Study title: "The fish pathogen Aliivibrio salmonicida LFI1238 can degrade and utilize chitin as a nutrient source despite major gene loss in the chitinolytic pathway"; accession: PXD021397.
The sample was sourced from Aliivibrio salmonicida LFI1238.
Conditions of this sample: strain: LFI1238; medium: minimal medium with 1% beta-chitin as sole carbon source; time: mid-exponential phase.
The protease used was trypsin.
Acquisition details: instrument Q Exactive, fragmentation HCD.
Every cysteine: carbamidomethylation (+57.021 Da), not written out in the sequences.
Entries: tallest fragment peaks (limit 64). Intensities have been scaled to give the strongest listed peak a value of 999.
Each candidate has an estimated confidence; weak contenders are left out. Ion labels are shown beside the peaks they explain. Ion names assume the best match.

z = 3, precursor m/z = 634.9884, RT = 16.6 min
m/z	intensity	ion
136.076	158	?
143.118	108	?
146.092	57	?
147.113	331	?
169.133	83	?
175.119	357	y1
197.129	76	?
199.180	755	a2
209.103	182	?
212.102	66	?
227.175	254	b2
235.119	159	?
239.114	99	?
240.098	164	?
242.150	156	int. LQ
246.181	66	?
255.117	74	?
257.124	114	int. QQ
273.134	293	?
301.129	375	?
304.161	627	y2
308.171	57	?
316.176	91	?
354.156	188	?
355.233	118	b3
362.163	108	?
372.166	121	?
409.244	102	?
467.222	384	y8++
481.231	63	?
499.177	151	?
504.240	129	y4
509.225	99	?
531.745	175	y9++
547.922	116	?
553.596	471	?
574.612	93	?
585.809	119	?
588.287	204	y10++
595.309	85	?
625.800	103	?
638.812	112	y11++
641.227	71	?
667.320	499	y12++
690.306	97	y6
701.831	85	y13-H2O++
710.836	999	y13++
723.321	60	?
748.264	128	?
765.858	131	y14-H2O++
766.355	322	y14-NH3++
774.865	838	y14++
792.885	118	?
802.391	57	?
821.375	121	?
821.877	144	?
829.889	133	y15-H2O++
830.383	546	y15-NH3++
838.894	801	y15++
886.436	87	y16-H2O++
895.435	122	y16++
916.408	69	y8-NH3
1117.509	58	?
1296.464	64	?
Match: LLQQSGTLESRGEAEER (prob. 99%)
Modified residues: none
Molecular formula: C77H131N25O31
Error: -0.5 ppm
Matched intensity: 62%
Measured neutral mass: 1901.943 Da
Order taken from the database: S10-R11, G12-E13, A14-E15